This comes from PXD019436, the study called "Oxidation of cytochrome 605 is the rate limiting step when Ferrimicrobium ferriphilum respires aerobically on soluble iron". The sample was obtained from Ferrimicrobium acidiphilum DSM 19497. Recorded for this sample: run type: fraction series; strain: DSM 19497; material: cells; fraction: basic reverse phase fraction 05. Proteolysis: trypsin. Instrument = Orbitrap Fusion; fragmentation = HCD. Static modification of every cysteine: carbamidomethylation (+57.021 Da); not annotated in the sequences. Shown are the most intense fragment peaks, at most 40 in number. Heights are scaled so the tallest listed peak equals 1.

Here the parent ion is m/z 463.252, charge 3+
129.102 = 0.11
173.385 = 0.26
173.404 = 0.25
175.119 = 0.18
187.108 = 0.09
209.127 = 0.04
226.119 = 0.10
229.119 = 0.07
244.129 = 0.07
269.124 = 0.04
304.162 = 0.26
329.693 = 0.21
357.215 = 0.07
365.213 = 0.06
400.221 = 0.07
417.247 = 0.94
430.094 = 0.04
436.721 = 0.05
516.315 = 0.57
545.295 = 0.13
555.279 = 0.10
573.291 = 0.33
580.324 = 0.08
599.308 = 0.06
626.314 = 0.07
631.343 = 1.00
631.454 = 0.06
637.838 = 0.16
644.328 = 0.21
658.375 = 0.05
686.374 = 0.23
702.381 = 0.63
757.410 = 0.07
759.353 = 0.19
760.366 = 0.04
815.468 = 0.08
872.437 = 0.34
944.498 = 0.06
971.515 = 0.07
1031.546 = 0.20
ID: IDKSEIADVIQ(deam)R (secure)
Modified residues: deamidation on Q11 | Calculated monoisotopic mass: 1386.7355 Da | Cleavages seen: 11 of 11 | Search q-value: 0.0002 | Measured neutral mass: 1386.734 Da | Residues the ladder does not order: none
Identified fragments: y1 at 175.119, y3^2+ at 209.127, b2 at 229.119, internal DK at 244.129, y2 at 304.162, b3 at 357.215, y3-17 at 400.221, y3 at 417.247, b8^2+ at 436.721, y4 at 516.315, a5 at 545.295, b5-18 at 555.279, b5 at 573.291, y10^2+ at 580.324, y5 at 631.343, y11^2+ at 637.838, a6 at 658.375, b6 at 686.374, y6 at 702.381, b7 at 757.410, y7 at 815.468, b8 at 872.437, y8 at 944.498, b9 at 971.515, y9 at 1031.546